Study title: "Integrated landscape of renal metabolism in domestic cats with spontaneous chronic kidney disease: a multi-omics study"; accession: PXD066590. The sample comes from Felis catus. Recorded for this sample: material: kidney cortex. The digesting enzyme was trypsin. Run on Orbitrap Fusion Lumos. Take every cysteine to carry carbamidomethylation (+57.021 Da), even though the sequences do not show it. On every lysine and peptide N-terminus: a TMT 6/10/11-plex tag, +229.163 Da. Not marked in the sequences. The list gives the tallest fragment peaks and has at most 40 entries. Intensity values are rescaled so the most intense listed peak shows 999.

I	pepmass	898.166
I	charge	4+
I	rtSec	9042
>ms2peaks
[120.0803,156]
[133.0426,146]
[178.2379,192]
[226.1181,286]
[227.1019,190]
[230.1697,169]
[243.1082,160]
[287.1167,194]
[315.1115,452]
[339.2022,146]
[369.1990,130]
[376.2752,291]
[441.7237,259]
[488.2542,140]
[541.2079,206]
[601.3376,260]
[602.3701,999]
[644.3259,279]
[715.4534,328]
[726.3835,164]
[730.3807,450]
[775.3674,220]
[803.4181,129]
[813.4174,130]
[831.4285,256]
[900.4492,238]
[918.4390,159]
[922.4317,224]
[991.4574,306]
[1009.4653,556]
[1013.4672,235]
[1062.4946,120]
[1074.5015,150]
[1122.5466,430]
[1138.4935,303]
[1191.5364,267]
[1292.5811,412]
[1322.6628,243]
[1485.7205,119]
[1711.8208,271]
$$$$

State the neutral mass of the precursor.
The value is 3588.635 Da, the product of (m/z − 1.00728) and 4.

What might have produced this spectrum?
EELETCM[+15.9949]INQAPGCPEYSILSFMGAFHGR
Reliability: 99%

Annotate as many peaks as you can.
* 120.0803 = imm. F
* 133.0426 = imm. C(cam)
* 226.1181 = internal APG
* 227.1019 = internal PE
* 230.1697 = tag ion
* 243.1082 = internal NQ
* 315.1115 = internal PGC
* 369.1990 = y3
* 488.2542 = b2
* 541.2079 = internal PGCPE
* 601.3376 = b3
* 644.3259 = y6
* 730.3807 = b4
* 775.3674 = y7
* 813.4174 = b5-H2O
* 831.4285 = b5
* 922.4317 = y8
* 991.4574 = b6
* 1009.4653 = y9
* 1013.4672 = y18++
* 1074.5015 = b7-CH4SO
* 1122.5466 = y10
* 1138.4935 = b7
* 1322.6628 = y12
* 1485.7205 = y13
* 1711.8208 = y15

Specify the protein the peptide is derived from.
4-aminobutyrate aminotransferase, mitochondrial (ABAT, A0ABI7WPM3), residues 192 to 220.

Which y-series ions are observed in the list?
y3, y6, y7, y8, y9, y10, y12, y13, y15 and y18.